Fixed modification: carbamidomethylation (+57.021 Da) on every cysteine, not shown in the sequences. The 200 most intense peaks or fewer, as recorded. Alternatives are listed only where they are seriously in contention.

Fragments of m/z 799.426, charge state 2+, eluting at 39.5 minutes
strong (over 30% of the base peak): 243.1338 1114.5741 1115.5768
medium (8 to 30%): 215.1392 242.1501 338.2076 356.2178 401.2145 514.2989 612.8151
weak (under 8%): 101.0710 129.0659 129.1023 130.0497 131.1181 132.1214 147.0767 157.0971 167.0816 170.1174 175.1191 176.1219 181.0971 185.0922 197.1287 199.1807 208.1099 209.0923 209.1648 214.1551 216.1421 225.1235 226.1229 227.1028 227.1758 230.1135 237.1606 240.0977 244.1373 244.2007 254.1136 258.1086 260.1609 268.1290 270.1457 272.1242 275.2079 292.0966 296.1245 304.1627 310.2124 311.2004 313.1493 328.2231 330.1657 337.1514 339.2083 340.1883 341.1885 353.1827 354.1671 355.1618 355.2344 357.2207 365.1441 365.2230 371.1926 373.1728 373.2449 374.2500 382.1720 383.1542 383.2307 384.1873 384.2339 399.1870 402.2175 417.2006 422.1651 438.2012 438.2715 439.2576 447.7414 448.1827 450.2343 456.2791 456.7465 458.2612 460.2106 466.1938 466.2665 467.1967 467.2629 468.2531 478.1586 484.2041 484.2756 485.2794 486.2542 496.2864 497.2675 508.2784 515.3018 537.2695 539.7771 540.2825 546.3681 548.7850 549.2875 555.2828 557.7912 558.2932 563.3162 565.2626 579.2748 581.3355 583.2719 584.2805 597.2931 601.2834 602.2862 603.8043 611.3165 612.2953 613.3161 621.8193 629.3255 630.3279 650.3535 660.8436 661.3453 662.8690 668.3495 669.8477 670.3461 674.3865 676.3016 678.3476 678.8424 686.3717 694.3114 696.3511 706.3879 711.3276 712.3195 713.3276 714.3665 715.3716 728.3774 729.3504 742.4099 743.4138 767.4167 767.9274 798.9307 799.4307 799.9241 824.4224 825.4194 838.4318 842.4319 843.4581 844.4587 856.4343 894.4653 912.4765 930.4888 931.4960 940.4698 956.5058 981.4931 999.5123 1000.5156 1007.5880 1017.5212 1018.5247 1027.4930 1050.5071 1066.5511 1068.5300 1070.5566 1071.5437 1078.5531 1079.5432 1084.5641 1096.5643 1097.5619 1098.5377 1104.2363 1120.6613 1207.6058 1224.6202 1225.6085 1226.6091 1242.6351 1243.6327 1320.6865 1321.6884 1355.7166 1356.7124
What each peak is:
175.1191  y1 +R
304.1627  y2 +E
401.2145  y3 +P
514.2989  y4 +I
629.3255  y5 +D
742.4099  y6 +L
843.4581  y7 +T
930.4888  y8 +S
1017.5212  y9 +S
1114.5741  y10 +P
557.7912  y10^2+
1242.6351  y11 +Q
621.8193  y11^2+
1355.7166  y12 +L
243.1338  b2 +EL
356.2178  b3 +L
484.2756  b4 +Q
581.3355  b5 +P
856.4343  b8 +SST
384.1873  y3-NH3
496.2864  y4-H2O
497.2675  y4-NH3
611.3165  y5-H2O
612.2953  y5-NH3
912.4765  y8-H2O
456.7465  y8-H2O^2+
999.5123  y9-H2O
1096.5643  y10-H2O
548.7850  y10-H2O^2+
1224.6202  y11-H2O
1225.6085  y11-NH3
612.8151  y11-H2O^2+
669.8477  y12-NH3^2+
225.1235  b2-H2O
338.2076  b3-H2O
466.2665  b4-H2O
563.3162  b5-H2O
650.3535  b6-H2O
838.4318  b8-H2O
1066.5511  b10-H2O
215.1392  a2
328.2231  a3
456.2791  a4
799.4307  p^2+
157.0971  int(PS-CO)
167.0816  int(PS-H2O)
185.0922  int(PS)
199.1807  int(LL-CO)
209.0923  int(PE-H2O)
214.1551  int(LQ-CO)
227.1028  int(PE)
227.1758  int(LL)
242.1501  int(LQ)
254.1136  int(PSS-H2O)
272.1242  int(PSS)
313.1493  int(QPS)
330.1657  int(TLD)
340.1883  int(IPE)
355.2344  int(LLQ)
373.1728  int(PSST)
417.2006  int(STLD)
439.2576  int(LDIP)
486.2542  int(PSSTL)
601.2834  int(PSSTLD)
101.0710  Q immonium
176.1219  y1 isotope
216.1421  a2 isotope
244.1373  b2 isotope
339.2083  b3-H2O isotope
357.2207  b3 isotope
402.2175  y3 isotope
485.2794  b4 isotope
515.3018  y4 isotope
549.2875  y10-H2O^2+ isotope
558.2932  y10^2+ isotope
602.2862  int(PSSTLD) isotope
613.3161  y11-H2O^2+ isotope
630.3279  y5 isotope
670.3461  y12-NH3^2+ isotope
743.4138  y6 isotope
844.4587  y7 isotope
931.4960  y8 isotope
1000.5156  y9-H2O isotope
1018.5247  y9 isotope
1097.5619  y10-H2O isotope
1115.5768  y10 isotope
1226.6091  y11-NH3 isotope
1243.6327  y11 isotope
1356.7124  y12 isotope
Hits:
1. ELLQPSSTLDIPER (prob. 0.99)
Monoisotopic mass: 1596.8359 Da; Intensity explained: 87%

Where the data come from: How were the ions fragmented? By HCD. Source: synthetic peptides.